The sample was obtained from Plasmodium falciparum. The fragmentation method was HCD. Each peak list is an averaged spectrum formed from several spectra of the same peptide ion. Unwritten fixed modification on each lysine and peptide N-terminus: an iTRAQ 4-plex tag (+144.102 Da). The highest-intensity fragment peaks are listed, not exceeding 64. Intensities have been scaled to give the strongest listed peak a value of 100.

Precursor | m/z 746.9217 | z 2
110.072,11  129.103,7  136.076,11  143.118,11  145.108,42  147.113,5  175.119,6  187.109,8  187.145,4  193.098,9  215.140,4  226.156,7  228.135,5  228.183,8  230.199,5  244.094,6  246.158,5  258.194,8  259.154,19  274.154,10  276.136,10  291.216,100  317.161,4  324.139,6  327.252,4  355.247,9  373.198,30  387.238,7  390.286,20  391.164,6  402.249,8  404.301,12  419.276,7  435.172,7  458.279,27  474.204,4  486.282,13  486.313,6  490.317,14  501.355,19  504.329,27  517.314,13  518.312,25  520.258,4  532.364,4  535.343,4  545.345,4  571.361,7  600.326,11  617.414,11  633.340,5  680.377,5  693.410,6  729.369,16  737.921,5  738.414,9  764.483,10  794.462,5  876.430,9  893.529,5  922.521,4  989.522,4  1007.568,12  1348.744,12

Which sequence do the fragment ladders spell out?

The precursor, m/z 746.9217 with charge state 2+, has neutral mass 1491.829 Da.

y series | from C-terminus | start H2O + H+ (19.018):
y1 291.216: +272.198 = K(+144.10)
y2 390.286: +99.070 = V
y3 504.329: +114.043 = N
y4 617.414: +113.085 = L/I
y5 764.483: +147.069 = F
y6 893.529: +129.046 = E
y7 1007.568: +114.039 = N
Remaining mass between the last y ion and MH+: 485.27 = a gap, not read here

From a start of one proton (1.007), the b ions read from the N-terminal end:
b1 259.154: +258.147 = N with the terminal +144.10
b2 373.198: +114.044 = N
b3 486.282: +113.084 = L/I
b4 600.326: +114.044 = N
b5 729.369: +129.043 = E
b6 876.430: +147.061 = F
b7 989.522: +113.092 = L/I
From the end of the b ladder to the whole peptide (MH+, less water): 485.30 = a gap, not read here

Matched to NNINEFINVK, 1491.829 Da calc. Telling L from I takes more than these masses.

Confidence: 99%
Annotated peaks:
ion	m/z
intact tag	145.108
int. NI	228.135
int. NE	244.094
b1+	259.154
y1+	291.216
b2+	373.198
y2+	390.286
int. NEF	391.164
b3+	486.282
y3-H2O+	486.313
y3+	504.329
b4+	600.326
y4+	617.414
b5+	729.369
p-H2O++	737.921
p-NH3++	738.414
y5+	764.483
b6+	876.430
y6+	893.529
b7+	989.522
y7+	1007.568